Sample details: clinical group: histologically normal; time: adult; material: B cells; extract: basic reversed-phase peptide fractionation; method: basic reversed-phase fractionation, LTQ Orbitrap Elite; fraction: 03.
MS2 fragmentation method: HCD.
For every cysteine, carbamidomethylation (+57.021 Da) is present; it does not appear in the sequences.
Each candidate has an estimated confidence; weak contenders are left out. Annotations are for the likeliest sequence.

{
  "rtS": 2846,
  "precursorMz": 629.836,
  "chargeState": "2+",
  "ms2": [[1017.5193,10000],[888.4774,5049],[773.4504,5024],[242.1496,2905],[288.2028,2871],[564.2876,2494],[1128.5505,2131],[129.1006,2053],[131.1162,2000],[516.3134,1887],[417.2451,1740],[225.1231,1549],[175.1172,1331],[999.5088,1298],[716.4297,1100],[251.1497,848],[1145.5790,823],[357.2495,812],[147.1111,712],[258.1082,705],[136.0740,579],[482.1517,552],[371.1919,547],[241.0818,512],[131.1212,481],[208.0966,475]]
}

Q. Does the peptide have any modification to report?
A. Yes: deamidation on N4.

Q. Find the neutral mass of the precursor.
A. Using (m/z − 1.00728) × 2, the mass is 1257.657 Da.

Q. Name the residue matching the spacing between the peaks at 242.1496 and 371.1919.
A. Between the peaks lies a gap of 129.0423, matching glutamate (E), for which the residue mass is 129.0426.

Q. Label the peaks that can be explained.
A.
175.1172: y1 +R
288.2028: y2 +I
417.2451: y3 +E
516.3134: y4 +V
716.4297: y6 +SL
773.4504: y7 +G
888.4774: y8 +N[+0.9840]
1017.5193: y9 +E
1145.5790: y10 +Q
242.1496: b2 +IQ
371.1919: b3 +E
999.5088: y9-18
1128.5505: y10-17
564.2876: y10-18^2+
225.1231: b2-17
258.1082: int QE

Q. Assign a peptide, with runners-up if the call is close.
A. IQEN[+0.9840]GSLVEIR (confidence 99%)

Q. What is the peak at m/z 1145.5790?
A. m/z 1145.5790 = y10; the last 10 residues (QENGSLVEIR), charge 1+.